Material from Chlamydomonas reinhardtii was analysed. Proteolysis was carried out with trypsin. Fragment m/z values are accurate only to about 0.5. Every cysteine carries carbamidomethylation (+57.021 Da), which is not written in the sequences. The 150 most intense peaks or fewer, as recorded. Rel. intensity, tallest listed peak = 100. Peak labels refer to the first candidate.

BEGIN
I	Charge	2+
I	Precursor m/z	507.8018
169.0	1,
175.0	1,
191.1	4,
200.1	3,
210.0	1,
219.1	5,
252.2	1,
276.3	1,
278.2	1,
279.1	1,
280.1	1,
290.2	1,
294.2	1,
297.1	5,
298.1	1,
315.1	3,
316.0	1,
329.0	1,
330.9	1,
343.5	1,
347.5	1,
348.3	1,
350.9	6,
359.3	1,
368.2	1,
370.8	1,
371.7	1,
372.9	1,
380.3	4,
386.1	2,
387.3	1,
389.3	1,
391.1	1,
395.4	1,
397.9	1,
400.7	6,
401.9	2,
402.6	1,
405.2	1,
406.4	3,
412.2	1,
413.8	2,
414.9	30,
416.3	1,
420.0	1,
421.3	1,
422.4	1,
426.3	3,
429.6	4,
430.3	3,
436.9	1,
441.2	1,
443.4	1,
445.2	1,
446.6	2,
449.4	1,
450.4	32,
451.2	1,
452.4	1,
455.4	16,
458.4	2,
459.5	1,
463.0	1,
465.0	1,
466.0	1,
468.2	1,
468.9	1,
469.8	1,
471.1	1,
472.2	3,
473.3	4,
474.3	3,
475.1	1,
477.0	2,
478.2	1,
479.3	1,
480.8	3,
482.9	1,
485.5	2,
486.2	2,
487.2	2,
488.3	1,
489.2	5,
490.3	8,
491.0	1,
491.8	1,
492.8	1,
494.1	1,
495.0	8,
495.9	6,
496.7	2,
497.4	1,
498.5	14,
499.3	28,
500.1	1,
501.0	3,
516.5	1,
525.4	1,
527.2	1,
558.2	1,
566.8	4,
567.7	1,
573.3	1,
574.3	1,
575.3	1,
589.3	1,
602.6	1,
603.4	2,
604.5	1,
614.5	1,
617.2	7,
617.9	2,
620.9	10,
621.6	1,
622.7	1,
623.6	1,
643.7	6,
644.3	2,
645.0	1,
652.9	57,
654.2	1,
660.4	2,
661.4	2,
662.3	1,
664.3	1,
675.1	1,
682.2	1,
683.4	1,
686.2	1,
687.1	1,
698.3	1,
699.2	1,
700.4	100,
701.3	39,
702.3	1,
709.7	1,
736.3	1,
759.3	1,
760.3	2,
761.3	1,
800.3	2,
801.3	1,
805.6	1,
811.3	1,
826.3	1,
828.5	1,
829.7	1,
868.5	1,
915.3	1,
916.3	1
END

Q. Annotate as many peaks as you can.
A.
ion	m/z
y4	490.3
y5	603.4
y6	700.4
y6^2	350.9
y7^2	414.9
y8^2	450.4
b3	315.1
y4-H2O	472.2
y4-NH3	473.3
b3-H2O	297.1
p-H2O^2	498.5
y5 iso1	604.5
y6 iso1	701.3

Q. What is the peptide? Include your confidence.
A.
1. DAKPITLTR (secure)

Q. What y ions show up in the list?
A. y4, y5, y6, y7 and y8.

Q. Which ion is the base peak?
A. The ion y6 accounts for m/z 700.4: the last 6 residues (PITLTR), charge 1+.